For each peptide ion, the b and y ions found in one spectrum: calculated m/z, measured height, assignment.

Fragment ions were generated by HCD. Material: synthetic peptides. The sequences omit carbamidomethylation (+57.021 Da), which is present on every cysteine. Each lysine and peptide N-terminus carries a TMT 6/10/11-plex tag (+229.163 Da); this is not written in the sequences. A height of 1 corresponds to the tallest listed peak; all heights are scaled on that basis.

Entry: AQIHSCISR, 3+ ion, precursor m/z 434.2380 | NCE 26
[175.119,0.09] (y1);
[262.151,0.05] (y2);
[301.207,0.02] (b1);
[311.652,0.02] (y5²⁺);
[340.208,0.37] (b4²⁺);
[375.235,0.08] (y3);
[380.182,0.22] (y6²⁺);
[383.724,0.13] (b5²⁺);
[429.266,0.36] (b2);
[463.739,0.06] (b6²⁺);
[520.281,0.04] (b7²⁺);
[535.266,0.21] (y4);
[542.350,0.63] (b3);
[563.797,0.05] (b8²⁺);
[622.298,1.00] (y5);
[679.409,0.02] (b4);
[759.357,0.16] (y6);
[872.441,0.02] (y7)

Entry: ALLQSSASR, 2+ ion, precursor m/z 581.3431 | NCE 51
[175.119,0.65] (y1);
[262.151,0.07] (y2);
[301.207,0.86] (b1);
[333.188,0.07] (y3);
[414.291,1.00] (b2);
[420.220,0.05] (y4);
[507.252,0.07] (y5);
[527.375,0.55] (b3);
[635.311,0.05] (y6);
[655.434,0.19] (b4);
[742.466,0.05] (b5);
[748.395,0.04] (y7);
[829.498,0.01] (b6);
[861.479,0.02] (y8)

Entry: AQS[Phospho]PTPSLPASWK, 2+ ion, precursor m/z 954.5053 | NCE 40
[301.207,0.77] (b1);
[376.276,0.72] (y1);
[429.266,0.52] (b2);
[562.355,0.36] (y2);
[649.387,0.37] (y3);
[720.424,0.07] (y4);
[817.477,1.00] (y5);
[930.561,0.11] (y6);
[1017.593,0.05] (y7);
[1114.646,0.24] (y8);
[1215.693,0.02] (y9);
[1312.746,0.07] (y10)

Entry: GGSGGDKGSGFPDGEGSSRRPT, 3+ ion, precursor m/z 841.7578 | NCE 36
[217.118,0.05] (y2);
[287.192,0.06] (b1);
[344.213,0.04] (b2);
[373.219,0.11] (y3);
[380.707,0.16] (y7²⁺);
[431.245,0.04] (b3);
[473.739,1.00] (y9²⁺);
[488.267,0.01] (b4);
[509.290,0.04] (b7²⁺);
[537.801,0.04] (b8²⁺);
[545.288,0.02] (b5);
[579.779,0.05] (y11²⁺);
[581.317,0.08] (b9²⁺);
[609.828,0.11] (b10²⁺);
[653.313,0.02] (y12²⁺);
[660.315,0.54] (b6);
[683.362,0.24] (b11²⁺);
[731.888,0.02] (b12²⁺);
[760.406,0.08] (y7);
[789.402,0.61] (b13²⁺);
[817.912,0.04] (b14²⁺);
[882.434,0.10] (b15²⁺);
[910.944,0.04] (b16²⁺);
[932.479,0.27] (y16²⁺);
[946.470,0.27] (y9);
[954.460,0.01] (b17²⁺);
[997.976,0.01] (b18²⁺);
[1076.027,0.02] (b19²⁺);
[1158.550,0.04] (y11);
[1365.716,0.02] (b11);
[1577.796,0.12] (b13)

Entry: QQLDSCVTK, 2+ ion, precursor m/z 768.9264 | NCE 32
[358.229,0.65] (b1);
[376.276,0.43] (y1);
[477.323,0.51] (y2);
[486.287,0.54] (b2);
[576.392,0.13] (y3);
[599.371,0.31] (b3);
[714.398,1.00] (b4);
[736.422,0.11] (y4);
[801.430,0.12] (b5);
[823.455,0.94] (y5);
[938.481,0.40] (y6);
[961.461,0.18] (b6);
[1051.566,0.33] (y7);
[1060.529,0.20] (b7);
[1161.577,0.24] (b8);
[1179.624,0.48] (y8)

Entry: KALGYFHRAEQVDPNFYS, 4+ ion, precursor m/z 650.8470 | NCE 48
[106.050,0.21] (y1);
[269.113,0.56] (y2);
[294.218,0.49] (b1²⁺);
[329.736,0.75] (b2²⁺);
[386.278,0.51] (b3²⁺);
[414.789,0.69] (b4²⁺);
[477.959,0.28] (b8³⁺);
[496.321,0.84] (b5²⁺);
[544.652,0.99] (b10³⁺);
[569.855,0.66] (b6²⁺);
[587.338,0.79] (b11³⁺);
[587.428,0.47] (b1);
[620.361,0.20] (b12³⁺);
[638.384,0.63] (b7²⁺);
[658.465,0.24] (b2);
[658.704,1.00] (b13³⁺);
[716.435,0.19] (b8²⁺);
[771.549,0.11] (b3);
[816.475,0.40] (b10²⁺);
[828.571,0.22] (b4);
[880.504,0.40] (b11²⁺);
[987.552,0.47] (b13²⁺);
[991.634,0.25] (b5);
[1138.703,0.17] (b6)

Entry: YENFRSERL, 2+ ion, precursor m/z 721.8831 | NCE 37
[288.203,0.28] (y2);
[393.234,0.19] (b1);
[417.246,0.06] (y3);
[461.249,0.07] (y7²⁺);
[470.248,0.08] (b5²⁺);
[504.278,0.10] (y4);
[513.764,0.03] (b6²⁺);
[522.276,0.22] (b2);
[525.770,0.01] (y8²⁺);
[578.285,0.21] (b7²⁺);
[636.319,0.22] (b3);
[656.336,1.00] (b8²⁺);
[783.387,0.10] (b4);
[807.447,0.03] (y6);
[921.490,0.06] (y7);
[939.489,0.04] (b5);
[1026.521,0.03] (b6);
[1050.533,0.04] (y8);
[1155.563,0.18] (b7)

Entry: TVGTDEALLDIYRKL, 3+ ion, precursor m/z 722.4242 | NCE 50
[132.102,0.03] (y1);
[323.234,0.02] (y3²⁺);
[331.218,1.00] (b1);
[404.766,0.16] (y4²⁺);
[430.286,0.36] (b2);
[461.308,0.18] (y5²⁺);
[487.308,0.26] (b3);
[489.360,0.40] (y2);
[588.355,0.16] (b4);
[645.461,0.03] (y3);
[703.382,0.86] (b5);
[808.524,0.10] (y4);
[832.425,0.52] (b6);
[903.462,0.29] (b7);
[921.608,0.12] (y5);
[1016.546,0.06] (b8);
[1036.635,0.05] (y6);
[1149.719,0.04] (y7);
[1244.657,0.03] (b10);
[1262.803,0.02] (y8);
[1333.840,0.02] (y9)

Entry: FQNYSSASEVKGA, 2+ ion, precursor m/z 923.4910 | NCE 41
[377.239,1.00] (b1);
[504.334,0.71] (y3);
[505.297,0.61] (b2);
[603.403,0.40] (y4);
[619.340,0.71] (b3);
[732.445,0.14] (y5);
[782.403,0.28] (b4);
[819.477,0.21] (y6);
[869.435,0.20] (b5);
[890.514,0.11] (y7);
[956.468,0.20] (b6);
[977.547,0.10] (y8);
[1027.505,0.17] (b7);
[1064.578,0.11] (y9);
[1114.537,0.10] (b8);
[1243.579,0.12] (b9);
[1342.648,0.07] (b10)

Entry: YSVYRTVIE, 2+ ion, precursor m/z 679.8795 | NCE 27
[148.060,0.07] (y1);
[261.145,0.20] (y2);
[393.234,0.24] (b1);
[449.753,0.20] (b5²⁺);
[480.266,0.09] (b2);
[483.766,0.02] (y8²⁺);
[500.277,0.14] (b6²⁺);
[549.811,0.37] (b7²⁺);
[579.334,0.13] (b3);
[606.353,1.00] (b8²⁺);
[617.362,0.04] (y5);
[742.397,0.09] (b4);
[780.425,0.10] (y6);
[879.493,0.06] (y7);
[966.525,0.29] (y8);
[1098.615,0.05] (b7)

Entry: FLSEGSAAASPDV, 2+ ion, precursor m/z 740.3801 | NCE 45
[118.086,0.04] (y1);
[233.113,0.29] (y2);
[330.166,0.77] (y3);
[377.239,1.00] (b1);
[417.198,0.06] (y4);
[490.323,0.73] (b2);
[577.355,0.45] (b3);
[706.397,0.48] (b4);
[763.419,0.63] (b5);
[850.451,0.88] (b6);
[921.488,0.56] (b7);
[992.525,0.29] (b8)

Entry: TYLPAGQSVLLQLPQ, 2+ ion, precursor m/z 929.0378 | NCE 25
[147.076,0.07] (y1);
[244.129,1.00] (y2);
[357.213,0.16] (y3);
[485.272,0.02] (y4);
[607.365,0.06] (b3);
[775.455,0.04] (b5);
[832.477,0.02] (b6);
[960.535,0.04] (b7);
[1047.567,0.03] (b8);
[1146.636,0.09] (b9);
[1259.720,0.08] (b10);
[1372.804,0.06] (b11);
[1500.862,0.09] (b12);
[1613.946,0.14] (b13)

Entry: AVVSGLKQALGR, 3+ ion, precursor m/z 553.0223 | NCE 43
[175.119,0.79] (y1);
[232.140,0.22] (y2);
[301.207,1.00] (b1);
[345.224,0.14] (y3);
[400.276,0.81] (b2);
[416.262,0.19] (y4);
[451.293,0.05] (y6²⁺);
[499.344,0.35] (b3);
[507.835,0.04] (y7²⁺);
[536.345,0.10] (y8²⁺);
[544.320,0.11] (y5);
[557.373,0.58] (b7²⁺);
[579.861,0.19] (y9²⁺);
[586.376,0.15] (b4);
[621.403,0.37] (b8²⁺);
[629.396,0.21] (y10²⁺);
[643.398,0.33] (b5);
[656.921,0.23] (b9²⁺);
[678.930,0.18] (y11²⁺);
[713.463,0.05] (b10²⁺);
[741.974,0.13] (b11²⁺);
[756.482,0.12] (b6);
[901.578,0.03] (y6);
[1071.684,0.06] (y8);
[1158.716,0.14] (y9);
[1241.798,0.01] (b8);
[1257.784,0.07] (y10)